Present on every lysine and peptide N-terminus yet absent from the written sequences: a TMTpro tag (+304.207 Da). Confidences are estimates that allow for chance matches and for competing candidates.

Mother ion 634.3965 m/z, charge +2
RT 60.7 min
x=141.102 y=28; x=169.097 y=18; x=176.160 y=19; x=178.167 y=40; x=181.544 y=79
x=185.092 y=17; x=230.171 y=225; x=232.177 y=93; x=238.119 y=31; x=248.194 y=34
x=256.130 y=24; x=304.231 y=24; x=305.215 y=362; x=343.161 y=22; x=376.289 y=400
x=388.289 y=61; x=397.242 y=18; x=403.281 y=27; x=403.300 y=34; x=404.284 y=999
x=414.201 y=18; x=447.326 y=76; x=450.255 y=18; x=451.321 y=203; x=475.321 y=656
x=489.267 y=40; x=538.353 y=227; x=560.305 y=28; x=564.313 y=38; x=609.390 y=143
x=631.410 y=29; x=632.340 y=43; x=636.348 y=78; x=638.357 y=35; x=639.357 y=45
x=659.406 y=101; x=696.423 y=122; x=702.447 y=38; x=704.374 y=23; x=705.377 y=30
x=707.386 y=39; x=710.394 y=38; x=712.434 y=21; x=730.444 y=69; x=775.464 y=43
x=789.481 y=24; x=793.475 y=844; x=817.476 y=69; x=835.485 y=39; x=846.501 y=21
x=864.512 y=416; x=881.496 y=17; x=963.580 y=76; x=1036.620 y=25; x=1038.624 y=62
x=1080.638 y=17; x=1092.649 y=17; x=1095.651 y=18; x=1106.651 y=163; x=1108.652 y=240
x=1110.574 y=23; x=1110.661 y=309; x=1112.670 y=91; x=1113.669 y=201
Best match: VAPSASK [0.99]
PTMs: only the fixed ones
Formula: C44[13C]14H100N10[15N]4O16
Error: -0.7 ppm
Explained intensity: 68%
Cleavages seen: 6 of 6
Source protein: Rho GTPase-activating protein 44 (Arhgap44, Q5SSM3)
Protein positions: 292-298
Organism: Mus musculus
Measured neutral mass: 1266.778 Da
Assigned peaks: 404.284 [b1], 793.475 [y5], 475.321 [b2], 864.512 [y6], 376.289 [a1], 305.215 [tag ion], 538.353 [y2], 451.321 [y1], 609.390 [y3], 696.423 [y4], 659.406 [b4], 447.326 [a2], 730.444 [b5], 817.476 [b6], 775.464 [y5-H2O], 702.447 [a5], 238.119 [internal APS-H2O], 631.410 [a4], 141.102 [internal AP-CO], 256.130 [internal APS], 789.481 [a6], 343.161 [internal PSAS], 712.434 [b5-H2O], 846.501 [y6-H2O], 397.242 [y5^2+], 169.097 [internal AP], 185.092 [internal PS]

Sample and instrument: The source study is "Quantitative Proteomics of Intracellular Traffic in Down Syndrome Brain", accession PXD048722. Organism: Mus musculus. Experimental condition: strain: Ts65Dn x B6C3F1 offspring; material: cerebral cortex synaptic fraction; extract: Triton-insoluble synaptic fraction. Digestion was done with trypsin. Instrument of acquisition: Orbitrap Fusion.